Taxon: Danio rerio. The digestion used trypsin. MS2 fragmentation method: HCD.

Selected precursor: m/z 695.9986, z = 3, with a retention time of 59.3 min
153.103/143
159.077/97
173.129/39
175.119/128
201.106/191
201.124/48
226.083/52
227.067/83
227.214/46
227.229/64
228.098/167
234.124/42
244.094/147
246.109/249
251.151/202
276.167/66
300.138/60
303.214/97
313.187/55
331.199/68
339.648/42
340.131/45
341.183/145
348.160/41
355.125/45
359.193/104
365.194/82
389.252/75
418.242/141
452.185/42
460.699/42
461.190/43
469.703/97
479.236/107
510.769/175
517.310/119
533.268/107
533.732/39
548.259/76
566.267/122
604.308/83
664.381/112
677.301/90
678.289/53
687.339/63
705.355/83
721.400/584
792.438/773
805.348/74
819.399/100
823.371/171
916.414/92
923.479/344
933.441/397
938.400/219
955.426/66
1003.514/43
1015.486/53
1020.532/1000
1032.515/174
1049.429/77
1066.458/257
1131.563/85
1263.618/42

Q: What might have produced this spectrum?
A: LHNNSEQDQPMAGFQLTR
Probability: 99%
Close rivals: nothing close

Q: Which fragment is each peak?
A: y1 at 175.119, internal QD at 244.094, b2 at 251.151, y2 at 276.167, internal PMA at 300.138, b6-NH3 2+ at 339.648, b6 2+ at 348.160, b3 at 365.194, y3 at 389.252, b8-H2O 2+ at 460.699, b8-NH3 2+ at 461.190, b8 2+ at 469.703, b4 at 479.236, y9 2+ at 510.769, y4 at 517.310, b9 2+ at 533.732, b5-H2O at 548.259, b5 at 566.267, y5 at 664.381, b6-H2O at 677.301, b6-NH3 at 678.289, y12-H2O 2+ at 687.339, y6 at 721.400, y7 at 792.438, b7 at 823.371, y8 at 923.479, b8 at 938.400, y9-NH3 at 1003.514, y9 at 1020.532, b9-NH3 at 1049.429, b9 at 1066.458, y10-NH3 at 1131.563, y11 at 1263.618

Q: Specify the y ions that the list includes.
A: y1, y2, y3, y4, y5, y6, y7, y8, y9 and y11.

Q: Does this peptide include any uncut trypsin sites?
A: The peptide contains none.

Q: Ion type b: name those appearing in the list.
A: b2, b3, b4, b5, b6, b7, b8 and b9.

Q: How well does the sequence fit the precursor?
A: Compared with the calculated m/z (695.9972), the error amounts to +2.0 ppm.